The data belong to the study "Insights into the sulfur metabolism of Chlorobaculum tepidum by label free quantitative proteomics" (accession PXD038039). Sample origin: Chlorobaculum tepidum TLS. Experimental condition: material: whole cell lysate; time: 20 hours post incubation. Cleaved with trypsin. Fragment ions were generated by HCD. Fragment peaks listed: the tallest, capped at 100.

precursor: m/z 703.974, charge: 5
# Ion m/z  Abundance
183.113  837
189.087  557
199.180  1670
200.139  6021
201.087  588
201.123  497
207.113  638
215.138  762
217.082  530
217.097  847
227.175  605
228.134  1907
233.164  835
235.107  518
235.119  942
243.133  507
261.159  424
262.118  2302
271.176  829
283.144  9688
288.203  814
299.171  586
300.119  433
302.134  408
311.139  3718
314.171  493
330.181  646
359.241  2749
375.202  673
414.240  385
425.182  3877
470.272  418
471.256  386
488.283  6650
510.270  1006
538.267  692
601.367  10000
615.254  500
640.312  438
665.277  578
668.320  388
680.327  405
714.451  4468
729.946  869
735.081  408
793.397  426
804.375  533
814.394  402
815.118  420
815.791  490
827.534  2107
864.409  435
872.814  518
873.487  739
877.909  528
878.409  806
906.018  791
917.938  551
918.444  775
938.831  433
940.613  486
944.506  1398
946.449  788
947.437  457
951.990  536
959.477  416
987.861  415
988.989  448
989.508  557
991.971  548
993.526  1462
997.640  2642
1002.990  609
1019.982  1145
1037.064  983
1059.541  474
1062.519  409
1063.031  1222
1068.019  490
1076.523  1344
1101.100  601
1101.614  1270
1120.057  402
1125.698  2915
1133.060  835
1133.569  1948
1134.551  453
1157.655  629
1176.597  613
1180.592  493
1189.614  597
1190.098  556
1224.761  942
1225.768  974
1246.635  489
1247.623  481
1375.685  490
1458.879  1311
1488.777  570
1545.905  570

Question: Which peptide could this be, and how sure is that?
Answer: YFNIFSETAELKFDHQSPHVQGLLILEALR
Estimated probability: 99%

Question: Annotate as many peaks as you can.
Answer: int SE-28 189.087; int LL-28 199.180; int NI-28 200.139; int AE 201.087; int FS-28 207.113; int EL-28 215.138; int SE 217.082; int FS-18 217.097; int LL 227.175; int NI 228.134; int IF-28 233.164; int FS 235.107; int PH 235.119; int EL 243.133; int IF 261.159; int FN 262.118; y2-17 271.176; a2 283.144; y2 288.203; int QGL 299.171; int ETA 302.134; b2 311.139; int AEL 314.171; y3 359.241; int FNI 375.202; b3 425.182; y4-18 470.272; y4-17 471.256; y4 488.283; a4 510.270; b4 538.267; y5 601.367; y6 714.451; y13^2 729.946; y21^3 815.118; y7 827.534; y16^2 906.018; y8 940.613; y25^3 944.506; y26^3 993.526; y9 997.640; y18^2 1037.064; y10 1125.698; y20^2 1157.655; y11 1224.761; y11+i 1225.768; y13 1458.879; y14 1545.905

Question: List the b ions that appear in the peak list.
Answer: b2, b3 and b4.

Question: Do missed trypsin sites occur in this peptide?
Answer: 1: after K12.